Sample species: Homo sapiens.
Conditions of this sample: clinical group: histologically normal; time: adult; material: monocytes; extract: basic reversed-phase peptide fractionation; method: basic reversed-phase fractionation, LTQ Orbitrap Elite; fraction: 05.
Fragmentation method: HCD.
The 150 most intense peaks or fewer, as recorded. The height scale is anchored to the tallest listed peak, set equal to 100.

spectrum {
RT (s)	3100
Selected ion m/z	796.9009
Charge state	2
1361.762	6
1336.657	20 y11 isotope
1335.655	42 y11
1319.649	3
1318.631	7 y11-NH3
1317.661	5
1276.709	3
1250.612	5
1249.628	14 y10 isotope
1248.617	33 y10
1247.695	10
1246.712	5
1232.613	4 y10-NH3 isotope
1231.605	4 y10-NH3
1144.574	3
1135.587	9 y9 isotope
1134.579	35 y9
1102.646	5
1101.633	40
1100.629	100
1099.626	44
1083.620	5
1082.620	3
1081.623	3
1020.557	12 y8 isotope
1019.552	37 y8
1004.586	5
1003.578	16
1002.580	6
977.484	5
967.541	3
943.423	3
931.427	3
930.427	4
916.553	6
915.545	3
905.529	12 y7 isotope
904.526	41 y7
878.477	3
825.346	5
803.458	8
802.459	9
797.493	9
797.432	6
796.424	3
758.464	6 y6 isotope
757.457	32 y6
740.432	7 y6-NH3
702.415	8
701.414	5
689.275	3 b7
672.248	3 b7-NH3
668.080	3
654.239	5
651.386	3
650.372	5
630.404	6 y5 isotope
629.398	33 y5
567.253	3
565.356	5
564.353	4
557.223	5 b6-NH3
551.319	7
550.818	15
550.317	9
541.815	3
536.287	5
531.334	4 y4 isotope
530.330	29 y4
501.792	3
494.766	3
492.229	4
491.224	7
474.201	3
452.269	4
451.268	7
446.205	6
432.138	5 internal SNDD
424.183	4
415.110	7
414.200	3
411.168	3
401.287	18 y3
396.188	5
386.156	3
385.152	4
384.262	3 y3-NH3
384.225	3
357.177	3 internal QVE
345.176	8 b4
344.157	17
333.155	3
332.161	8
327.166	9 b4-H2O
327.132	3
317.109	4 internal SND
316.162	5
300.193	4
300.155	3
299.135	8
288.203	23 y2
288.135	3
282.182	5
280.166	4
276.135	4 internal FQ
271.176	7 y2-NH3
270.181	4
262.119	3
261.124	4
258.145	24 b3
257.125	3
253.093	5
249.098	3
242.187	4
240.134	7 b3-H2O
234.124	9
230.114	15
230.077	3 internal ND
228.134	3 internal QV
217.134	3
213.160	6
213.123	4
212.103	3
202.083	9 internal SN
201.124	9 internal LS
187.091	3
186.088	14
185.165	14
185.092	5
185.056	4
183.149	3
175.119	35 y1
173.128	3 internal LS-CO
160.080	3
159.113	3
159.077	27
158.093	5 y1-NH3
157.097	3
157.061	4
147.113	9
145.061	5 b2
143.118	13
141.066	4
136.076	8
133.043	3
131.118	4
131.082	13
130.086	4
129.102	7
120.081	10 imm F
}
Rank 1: SGLSNDDFQVEIIR, probability 99%
Modifications: none
Calculated monoisotopic mass: 1591.7842 Da
Matched intensity: 44%
Backbone bonds with an ion: 12 of 13
Protein match: Protein mono-ADP-ribosyltransferase PARP14 (PARP14, Q460N5)
Residues: 173-186
Observed mass: 1591.787 Da
Order not fixed by the main ion series: S1-G2
Likely interfering peptide: SAANFPSLTHLYIR (2+, m/z 795.43): 159.077 -> b2, 230.114 -> b3, 344.157 -> b4, 451.268 -> y3, 491.224 -> b5, 564.353 -> y4, 701.414 -> y5, 802.459 -> y6, 915.545 -> y7, 1002.580 -> y8, 1099.626 -> y9